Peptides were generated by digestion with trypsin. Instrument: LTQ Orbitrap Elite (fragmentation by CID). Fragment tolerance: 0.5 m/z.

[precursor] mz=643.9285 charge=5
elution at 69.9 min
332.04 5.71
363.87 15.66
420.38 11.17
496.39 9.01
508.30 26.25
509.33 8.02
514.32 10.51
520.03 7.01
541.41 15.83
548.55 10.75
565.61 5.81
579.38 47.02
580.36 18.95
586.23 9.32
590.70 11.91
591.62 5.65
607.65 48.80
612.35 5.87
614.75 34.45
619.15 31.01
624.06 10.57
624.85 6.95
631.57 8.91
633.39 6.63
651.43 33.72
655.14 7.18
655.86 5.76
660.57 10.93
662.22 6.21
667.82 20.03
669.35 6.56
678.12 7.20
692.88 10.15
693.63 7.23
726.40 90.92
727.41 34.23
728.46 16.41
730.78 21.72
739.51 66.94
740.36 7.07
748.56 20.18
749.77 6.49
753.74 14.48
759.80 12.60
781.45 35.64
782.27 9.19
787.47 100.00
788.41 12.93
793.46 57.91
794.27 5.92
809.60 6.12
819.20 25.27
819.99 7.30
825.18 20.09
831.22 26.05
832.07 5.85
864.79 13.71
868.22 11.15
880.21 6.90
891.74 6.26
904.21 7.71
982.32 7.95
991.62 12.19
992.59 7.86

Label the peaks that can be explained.
y4 = 508.30; y5 +A = 579.38; y6 +M[+15.9949] = 726.40; y6²⁺ = 363.87; y7²⁺ +L = 420.38; y13²⁺ = 748.56; b5 = 514.32; b7 +PK = 739.51; b18³⁺ = 692.88; b21³⁺ +LST = 793.46; y4 iso1 = 509.33; y5 iso1 = 580.36; y6 iso1 = 727.41; b7 iso1 = 740.36

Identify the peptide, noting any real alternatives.
#1 LLGDDPKEEEKLESHLQNLSTLM[+15.9949]APTYK: high, 99%

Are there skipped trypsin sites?
Cleavage was missed after K7 and K11, for a total of 2.

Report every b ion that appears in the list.
b5, b7, b18 and b21.